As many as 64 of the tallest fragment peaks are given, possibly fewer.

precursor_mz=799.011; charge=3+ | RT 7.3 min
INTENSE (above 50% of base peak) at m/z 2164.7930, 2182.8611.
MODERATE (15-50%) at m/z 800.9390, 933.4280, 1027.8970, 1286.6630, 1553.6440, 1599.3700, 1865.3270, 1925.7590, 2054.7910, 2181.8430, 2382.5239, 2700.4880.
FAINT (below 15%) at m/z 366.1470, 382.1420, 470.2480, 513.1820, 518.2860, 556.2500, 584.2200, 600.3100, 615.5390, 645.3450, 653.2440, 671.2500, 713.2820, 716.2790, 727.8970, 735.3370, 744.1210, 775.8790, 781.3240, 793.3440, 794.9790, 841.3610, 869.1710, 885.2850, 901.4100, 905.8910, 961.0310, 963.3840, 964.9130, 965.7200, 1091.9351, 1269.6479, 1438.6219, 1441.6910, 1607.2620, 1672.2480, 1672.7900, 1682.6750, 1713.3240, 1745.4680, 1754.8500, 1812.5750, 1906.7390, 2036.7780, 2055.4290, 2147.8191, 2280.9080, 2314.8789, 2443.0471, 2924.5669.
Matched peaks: 518.2860 y4+, 1438.6219 y12+, 1553.6440 y13+ +D, 841.3610 y14++ +Q, 905.8910 y15++ +E, 1925.7590 y16+ +D, 963.3840 y16++, 2054.7910 y17+ +E, 1027.8970 y17++, 2182.8611 y18+ +Q, 1091.9351 y18++, 2036.7780 y17-H2O+, 793.3440 prec-NH3+++
Proposed peptide: LVQEDEQDNCEETTNEKKDQ
Match probability: 90%
Modified residues: none
Calculated monoisotopic mass: 2394.0129 Da
Species: Mus musculus

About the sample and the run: Organism of origin: Mus musculus. Prep note: protease digestion skipped. Recorded on timsTOF Pro.